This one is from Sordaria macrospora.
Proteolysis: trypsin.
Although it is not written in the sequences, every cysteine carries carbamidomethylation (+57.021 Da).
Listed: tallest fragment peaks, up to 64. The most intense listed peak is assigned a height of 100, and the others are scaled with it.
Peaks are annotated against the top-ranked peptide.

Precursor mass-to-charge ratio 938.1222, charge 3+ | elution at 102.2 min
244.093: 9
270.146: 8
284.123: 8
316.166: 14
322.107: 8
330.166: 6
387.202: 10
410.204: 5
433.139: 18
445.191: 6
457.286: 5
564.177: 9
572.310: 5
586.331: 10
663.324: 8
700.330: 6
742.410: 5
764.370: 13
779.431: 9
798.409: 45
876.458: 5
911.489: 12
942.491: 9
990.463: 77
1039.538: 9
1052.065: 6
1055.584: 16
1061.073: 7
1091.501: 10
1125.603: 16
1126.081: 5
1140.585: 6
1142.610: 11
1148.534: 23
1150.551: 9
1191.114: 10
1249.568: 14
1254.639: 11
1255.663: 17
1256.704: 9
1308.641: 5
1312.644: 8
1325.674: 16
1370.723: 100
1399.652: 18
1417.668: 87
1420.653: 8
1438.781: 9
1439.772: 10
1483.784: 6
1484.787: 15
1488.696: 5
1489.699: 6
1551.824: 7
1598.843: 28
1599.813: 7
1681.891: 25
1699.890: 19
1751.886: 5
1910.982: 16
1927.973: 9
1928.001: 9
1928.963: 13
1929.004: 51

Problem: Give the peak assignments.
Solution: 457.29 is y4+, 586.33 is y5+ +E, 798.41 is y7+ +PD, 911.49 is y8+ +L, 1039.54 is y9+ +Q, 1140.59 is y10+ +T, 1254.64 is y11+ +N, 1325.67 is y12+ +A, 1438.78 is y13+ +L, 1551.82 is y14+ +L, 433.14 is b3+ +[+42.0106]-M[+15.9949]DQ, 564.18 is b4+ +M, 1308.64 is y12-NH3+, 1052.07 is y19-NH3++

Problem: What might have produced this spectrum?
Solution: [+42.0106]-M[+15.9949]DQMEQQLAQLLANTQLPDEGPRK
How sure: 95%
Competing matches: n/a

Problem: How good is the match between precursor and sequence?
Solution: Expected m/z 938.1250; deviation -3.0 ppm.